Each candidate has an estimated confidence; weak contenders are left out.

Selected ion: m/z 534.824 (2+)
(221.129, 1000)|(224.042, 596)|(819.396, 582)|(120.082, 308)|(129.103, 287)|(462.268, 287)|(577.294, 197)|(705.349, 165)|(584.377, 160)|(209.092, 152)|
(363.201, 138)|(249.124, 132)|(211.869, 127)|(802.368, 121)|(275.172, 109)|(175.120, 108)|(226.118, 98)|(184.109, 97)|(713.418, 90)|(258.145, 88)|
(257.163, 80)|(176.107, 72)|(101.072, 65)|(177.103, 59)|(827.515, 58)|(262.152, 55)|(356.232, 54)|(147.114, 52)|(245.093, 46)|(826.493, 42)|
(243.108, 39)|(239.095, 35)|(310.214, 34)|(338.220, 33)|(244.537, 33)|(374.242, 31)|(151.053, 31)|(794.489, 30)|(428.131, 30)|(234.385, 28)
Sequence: NKLEPLVQK, 90%
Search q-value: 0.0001
Protein match: Stage 0 sporulation protein J (spo0J, P26497)
Neutral mass: 1067.633 Da
Residues the ladder does not order: N1-K2, P5-L6
Matched peaks:
(221.129, 1000) "unknown"|(224.042, 596) "unknown"|(819.396, 582) "unknown"|(120.082, 308) "unknown"|(129.103, 287) "y1-H2O"|(462.268, 287) "unknown"|(577.294, 197) "unknown"|(705.349, 165) "unknown"|(584.377, 160) "y5"|(209.092, 152) "unknown"|
(363.201, 138) "unknown"|(249.124, 132) "unknown"|(211.869, 127) "unknown"|(802.368, 121) "unknown"|(275.172, 109) "y2"|(175.120, 108) "unknown"|(226.118, 98) "b2-NH3"|(184.109, 97) "unknown"|(713.418, 90) "y6"|(258.145, 88) "y2-NH3"|
(257.163, 80) "y2-H2O"|(176.107, 72) "unknown"|(101.072, 65) "imm(Q)"|(177.103, 59) "unknown"|(827.515, 58) "unknown"|(262.152, 55) "unknown"|(356.232, 54) "b3"|(147.114, 52) "y1"|(245.093, 46) "unknown"|(826.493, 42) "y7"|
(243.108, 39) "unknown"|(239.095, 35) "unknown"|(310.214, 34) "unknown"|(338.220, 33) "b3-H2O"|(244.537, 33) "unknown"|(374.242, 31) "y3"|(151.053, 31) "unknown"|(794.489, 30) "b7"|(428.131, 30) "unknown"|(234.385, 28) "unknown"

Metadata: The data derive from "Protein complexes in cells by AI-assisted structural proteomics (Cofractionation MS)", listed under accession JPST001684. Species sampled: Bacillus subtilis subsp. subtilis str. 168. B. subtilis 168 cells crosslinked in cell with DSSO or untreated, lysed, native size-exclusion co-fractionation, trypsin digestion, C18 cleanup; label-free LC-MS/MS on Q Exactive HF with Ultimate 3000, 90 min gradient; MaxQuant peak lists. Experimental condition: strain: 168. Peptides were produced with trypsin as the protease.